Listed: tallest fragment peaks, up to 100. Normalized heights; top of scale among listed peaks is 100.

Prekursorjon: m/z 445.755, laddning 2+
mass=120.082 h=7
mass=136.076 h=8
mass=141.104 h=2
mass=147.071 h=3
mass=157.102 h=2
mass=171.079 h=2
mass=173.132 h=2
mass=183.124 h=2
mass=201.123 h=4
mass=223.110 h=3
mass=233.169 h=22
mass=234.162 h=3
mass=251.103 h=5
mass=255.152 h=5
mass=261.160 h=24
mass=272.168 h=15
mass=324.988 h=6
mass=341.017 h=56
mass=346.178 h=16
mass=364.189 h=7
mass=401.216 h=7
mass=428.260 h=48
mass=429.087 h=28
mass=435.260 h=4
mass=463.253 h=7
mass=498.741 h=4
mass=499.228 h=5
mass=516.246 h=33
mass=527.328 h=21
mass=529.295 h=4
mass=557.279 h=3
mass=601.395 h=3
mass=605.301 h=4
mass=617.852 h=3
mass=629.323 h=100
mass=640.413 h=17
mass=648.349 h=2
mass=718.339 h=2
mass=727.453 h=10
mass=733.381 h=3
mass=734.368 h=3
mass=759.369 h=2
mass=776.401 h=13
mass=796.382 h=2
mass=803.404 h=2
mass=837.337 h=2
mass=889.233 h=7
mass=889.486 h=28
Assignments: y4 (428.26); y5 (527.33); y6 (640.41); y7 (727.45); b2 (251.10); b3 (364.19); b4 (463.25); b3-H2O (346.18); a2 (223.11); a4 (435.26); immonium Y (136.08)
Suggested sequence: YSLVPVGR
Est. probability: 99%
PTMs: none
Calculated monoisotopic mass: 889.5022 Da
Explained intensity: 26%
Bonds covered: 4 of 7
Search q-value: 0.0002

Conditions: Proteolysis: trypsin.